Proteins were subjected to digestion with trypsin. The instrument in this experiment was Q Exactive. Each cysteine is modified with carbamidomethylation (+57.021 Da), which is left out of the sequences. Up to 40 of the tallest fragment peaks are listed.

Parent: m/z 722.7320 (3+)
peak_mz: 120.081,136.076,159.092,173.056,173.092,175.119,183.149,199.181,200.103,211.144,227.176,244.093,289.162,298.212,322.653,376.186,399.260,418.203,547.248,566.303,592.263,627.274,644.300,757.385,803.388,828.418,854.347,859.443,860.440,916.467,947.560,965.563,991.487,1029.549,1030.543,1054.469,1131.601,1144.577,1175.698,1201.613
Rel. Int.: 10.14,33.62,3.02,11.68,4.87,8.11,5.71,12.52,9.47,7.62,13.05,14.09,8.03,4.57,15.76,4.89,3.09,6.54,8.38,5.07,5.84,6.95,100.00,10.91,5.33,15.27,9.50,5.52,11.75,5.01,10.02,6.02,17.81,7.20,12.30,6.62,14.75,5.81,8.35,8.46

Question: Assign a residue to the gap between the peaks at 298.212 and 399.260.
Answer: Taking the difference yields 101.048, in agreement with threonine (T), residue mass 101.048.

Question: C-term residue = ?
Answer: Arginine, R.

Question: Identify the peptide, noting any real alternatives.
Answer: LLATPTPLGTPLYAIPEENR
Confidence: 99%

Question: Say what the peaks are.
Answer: 136.076 (immonium Y), 173.092 (internal-AT), 175.119 (y1), 183.149 (internal-PL-CO), 199.181 (a2), 211.144 (internal-PL), 227.176 (b2), 244.093 (internal-EN), 289.162 (y2), 298.212 (b3), 322.653 (y5^2+), 399.260 (b4), 418.203 (y3), 547.248 (y4), 627.274 (y5-NH3), 644.300 (y5), 757.385 (y6), 828.418 (y7), 947.560 (b10-H2O), 965.563 (b10), 991.487 (y8), 1175.698 (b12), 1201.613 (y10)